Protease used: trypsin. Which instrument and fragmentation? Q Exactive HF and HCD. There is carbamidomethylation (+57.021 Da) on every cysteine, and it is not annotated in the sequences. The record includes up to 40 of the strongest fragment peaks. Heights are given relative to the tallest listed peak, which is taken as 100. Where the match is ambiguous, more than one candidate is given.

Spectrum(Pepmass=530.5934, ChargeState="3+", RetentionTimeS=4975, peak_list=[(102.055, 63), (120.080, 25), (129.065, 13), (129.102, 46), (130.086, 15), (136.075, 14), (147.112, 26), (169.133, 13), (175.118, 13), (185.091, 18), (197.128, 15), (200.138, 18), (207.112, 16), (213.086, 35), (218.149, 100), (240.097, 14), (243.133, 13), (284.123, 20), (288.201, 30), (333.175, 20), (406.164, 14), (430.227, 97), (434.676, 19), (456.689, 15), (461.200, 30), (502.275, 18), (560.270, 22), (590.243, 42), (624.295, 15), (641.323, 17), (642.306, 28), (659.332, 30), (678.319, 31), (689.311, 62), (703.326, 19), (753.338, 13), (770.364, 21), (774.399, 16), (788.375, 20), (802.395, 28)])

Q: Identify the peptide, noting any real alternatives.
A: VPSFEELEQTPDAK [near certain, 99%]

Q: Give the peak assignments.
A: 147.112 y1, 218.149 y2, 333.175 y3, 430.227 y4, 659.332 y6, 788.375 y7, 197.128 b2, 560.270 b5, 689.311 b6, 802.395 b7, 129.102 y1-H2O, 130.086 y1-NH3, 200.138 y2-H2O, 641.323 y6-H2O, 642.306 y6-NH3, 770.364 y7-H2O, 169.133 a2, 774.399 a7, 185.091 int PS, 213.086 int PD, 243.133 int EL, 284.123 int PDA, 461.200 int PSFE, 590.243 int PSFEE, 703.326 int PSFEEL, 102.055 immonium E, 120.080 immonium F

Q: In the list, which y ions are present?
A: y1, y2, y3, y4, y6 and y7.

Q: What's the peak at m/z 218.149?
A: The ion y2 accounts for m/z 218.149: the last 2 residues (AK), charge 1+.

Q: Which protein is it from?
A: Phosphoserine aminotransferase 1, chloroplastic (PSAT1, Q96255, Arabidopsis thaliana), residues 199 to 212 (shared; other genes: 1).

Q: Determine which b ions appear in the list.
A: b2, b5, b6 and b7.